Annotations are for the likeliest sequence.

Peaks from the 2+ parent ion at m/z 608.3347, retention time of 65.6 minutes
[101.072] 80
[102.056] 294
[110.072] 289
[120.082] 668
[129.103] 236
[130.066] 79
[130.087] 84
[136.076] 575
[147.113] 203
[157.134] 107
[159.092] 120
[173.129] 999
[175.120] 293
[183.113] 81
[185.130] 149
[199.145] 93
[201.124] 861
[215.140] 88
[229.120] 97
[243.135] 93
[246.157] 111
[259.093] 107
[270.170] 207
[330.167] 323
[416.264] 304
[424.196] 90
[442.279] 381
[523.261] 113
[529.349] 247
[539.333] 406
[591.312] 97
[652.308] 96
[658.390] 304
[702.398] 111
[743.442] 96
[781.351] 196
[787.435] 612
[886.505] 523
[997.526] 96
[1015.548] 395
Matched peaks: y1 +R at 175.120, y2 +A at 246.157, y4 +GL at 416.264, y5 +L at 529.349, y6 +E at 658.390, y7 +E at 787.435, y8 +V at 886.505, y9 +E at 1015.548, b2 +SL at 201.124, b3 +E at 330.167, b2-H2O at 183.113, a2 at 173.129, int. LA-CO at 157.134, int. LA at 185.130, int. LE-CO at 215.140, int. EV at 229.120, int. LE at 243.135, int. EE at 259.093, E immonium at 102.056
Proposed peptide: SLEVEELGLAR [0.99]
Mods: none
Error: +3.4 ppm
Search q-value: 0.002
Protein match: Testis-specific Y-encoded-like protein 5 (TSPYL5, Q86VY4)
Protein positions: 279-289
Observed mass: 1214.655 Da

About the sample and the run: Taxon: Homo sapiens. Experimental condition: strain: U-2 OS; material: cells. Protein cleavage by trypsin. Acquisition: HCD on Q Exactive HF.